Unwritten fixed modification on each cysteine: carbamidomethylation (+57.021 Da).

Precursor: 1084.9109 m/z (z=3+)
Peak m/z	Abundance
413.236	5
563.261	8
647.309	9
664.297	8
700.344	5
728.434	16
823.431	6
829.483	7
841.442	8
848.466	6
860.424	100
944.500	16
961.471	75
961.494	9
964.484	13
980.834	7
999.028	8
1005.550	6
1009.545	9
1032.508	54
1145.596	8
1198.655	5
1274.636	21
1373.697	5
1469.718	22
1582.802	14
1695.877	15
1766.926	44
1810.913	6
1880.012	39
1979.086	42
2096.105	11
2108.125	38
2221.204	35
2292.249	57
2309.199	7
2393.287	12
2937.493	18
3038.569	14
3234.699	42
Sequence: VVVPLGYTDPQLGQDIALVELATPVTWSDR
Estimated confidence: 90%
PTMs: none | Calculated monoisotopic mass: 3251.7078 Da | Observed mass: 3251.711 Da
Ions assigned:
563.261 y4+
664.297 y5+
860.424 y7+
961.471 y8+
1032.508 y9+
1145.596 y10+
1274.636 y11+
1373.697 y12+
2309.199 y21+
728.434 b7+
829.483 b8+
944.500 b9+
1582.802 b15+
1695.877 b16+
1766.926 b17+
1880.012 b18+
1979.086 b19+
2108.125 b20+
2221.204 b21+
2292.249 b22+
2393.287 b23+
2937.493 y27-H2O+
1469.718 y27-NH3++
413.236 internal DIAL

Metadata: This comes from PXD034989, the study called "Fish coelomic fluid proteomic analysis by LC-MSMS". Proteins were cut into peptides with trypsin. Mass spectrometer used: timsTOF Pro.